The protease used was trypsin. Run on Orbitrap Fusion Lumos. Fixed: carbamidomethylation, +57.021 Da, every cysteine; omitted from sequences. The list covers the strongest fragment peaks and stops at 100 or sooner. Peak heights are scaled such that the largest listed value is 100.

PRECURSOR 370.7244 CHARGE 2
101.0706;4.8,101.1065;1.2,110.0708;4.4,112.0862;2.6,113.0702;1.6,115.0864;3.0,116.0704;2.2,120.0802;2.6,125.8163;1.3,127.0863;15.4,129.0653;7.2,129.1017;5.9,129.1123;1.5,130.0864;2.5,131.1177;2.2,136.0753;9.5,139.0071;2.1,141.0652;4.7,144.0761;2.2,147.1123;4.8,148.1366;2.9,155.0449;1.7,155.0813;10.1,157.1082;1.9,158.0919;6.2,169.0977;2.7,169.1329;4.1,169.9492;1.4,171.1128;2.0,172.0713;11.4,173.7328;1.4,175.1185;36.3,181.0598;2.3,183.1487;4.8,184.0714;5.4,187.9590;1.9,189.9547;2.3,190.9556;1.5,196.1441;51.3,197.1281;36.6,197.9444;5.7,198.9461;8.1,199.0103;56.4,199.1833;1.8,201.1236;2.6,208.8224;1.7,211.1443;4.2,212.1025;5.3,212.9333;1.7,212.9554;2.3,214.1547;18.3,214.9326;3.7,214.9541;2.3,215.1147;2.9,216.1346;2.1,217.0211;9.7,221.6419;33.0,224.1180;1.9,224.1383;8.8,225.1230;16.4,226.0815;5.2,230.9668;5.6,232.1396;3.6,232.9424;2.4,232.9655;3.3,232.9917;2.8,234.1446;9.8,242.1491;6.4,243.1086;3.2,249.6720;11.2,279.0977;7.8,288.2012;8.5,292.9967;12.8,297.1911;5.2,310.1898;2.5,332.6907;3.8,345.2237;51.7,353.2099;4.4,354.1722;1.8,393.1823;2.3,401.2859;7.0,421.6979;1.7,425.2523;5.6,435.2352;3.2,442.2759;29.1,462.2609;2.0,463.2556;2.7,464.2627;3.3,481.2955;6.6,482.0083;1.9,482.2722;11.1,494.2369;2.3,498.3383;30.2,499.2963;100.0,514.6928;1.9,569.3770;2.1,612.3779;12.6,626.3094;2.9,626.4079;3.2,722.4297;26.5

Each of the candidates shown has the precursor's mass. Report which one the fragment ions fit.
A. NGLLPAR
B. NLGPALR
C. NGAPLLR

C. The counts of b and y ions that match are 4 for A, 3 for B and 8 for C.

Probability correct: 0.98
Annotated peaks:
- 175.1185: y1 +R
- 288.2012: y2 +L
- 401.2859: y3 +L
- 498.3383: y4 +P
- 249.6720: y4(2+)
- 569.3770: y5 +A
- 172.0713: b2 +NG
- 243.1086: b3 +A
- 157.1082: y1-H2O
- 158.0919: y1-NH3
- 155.0449: b2-NH3
- 226.0815: b3-NH3
- 435.2352: b5-H2O
- 144.0761: a2
- 215.1147: a3
- 112.0862: Imm-R-NH3
- 129.1123: Imm-R